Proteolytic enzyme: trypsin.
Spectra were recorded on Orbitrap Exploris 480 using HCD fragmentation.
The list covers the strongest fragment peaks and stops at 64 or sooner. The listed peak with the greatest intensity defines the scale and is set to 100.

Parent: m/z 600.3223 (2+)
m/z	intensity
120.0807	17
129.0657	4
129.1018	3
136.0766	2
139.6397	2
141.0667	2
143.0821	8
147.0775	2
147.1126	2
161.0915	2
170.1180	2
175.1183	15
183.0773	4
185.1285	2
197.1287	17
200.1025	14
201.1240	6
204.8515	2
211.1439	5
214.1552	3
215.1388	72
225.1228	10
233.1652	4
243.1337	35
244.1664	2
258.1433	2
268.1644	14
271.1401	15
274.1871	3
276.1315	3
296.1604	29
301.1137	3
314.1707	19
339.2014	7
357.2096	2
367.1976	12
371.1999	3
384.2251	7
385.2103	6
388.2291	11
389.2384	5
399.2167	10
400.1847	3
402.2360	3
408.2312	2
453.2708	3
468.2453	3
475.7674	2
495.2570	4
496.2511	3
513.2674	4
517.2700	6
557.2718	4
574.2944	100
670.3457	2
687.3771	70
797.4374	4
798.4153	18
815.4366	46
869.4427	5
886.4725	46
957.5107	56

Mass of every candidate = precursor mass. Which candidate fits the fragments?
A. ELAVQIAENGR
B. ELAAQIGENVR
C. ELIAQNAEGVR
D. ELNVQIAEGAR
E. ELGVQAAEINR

Selected: B, ELAAQIGENVR. Matched b and y ions: 5 for A, 13 for B, 5 for C, 3 for D and 4 for E.

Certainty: high, 99%
Assigned peaks:
y1+ +R 175.1183
y2+ +V 274.1871
y3+ +N 388.2291
y4+ +E 517.2700
y5+ +G 574.2944
y6+ +I 687.3771
y7+ +Q 815.4366
y8+ +A 886.4725
y9+ +A 957.5107
b2+ +EL 243.1337
b3+ +A 314.1707
b4+ +A 385.2103
b5+ +Q 513.2674
y3-NH3+ 371.1999
y5-NH3+ 557.2718
y6-NH3+ 670.3457
y7-NH3+ 798.4153
y7-H2O++ 399.2167
y8-NH3+ 869.4427
b2-H2O+ 225.1228
b3-H2O+ 296.1604
b4-H2O+ 367.1976
b5-H2O+ 495.2570
a2+ 215.1388
int(AA) 143.0821
int(LA) 185.1285
int(AQ) 200.1025
int(AAQ) 271.1401
int(GEN) 301.1137
int(LAAQ) 384.2251
int(GENV) 400.1847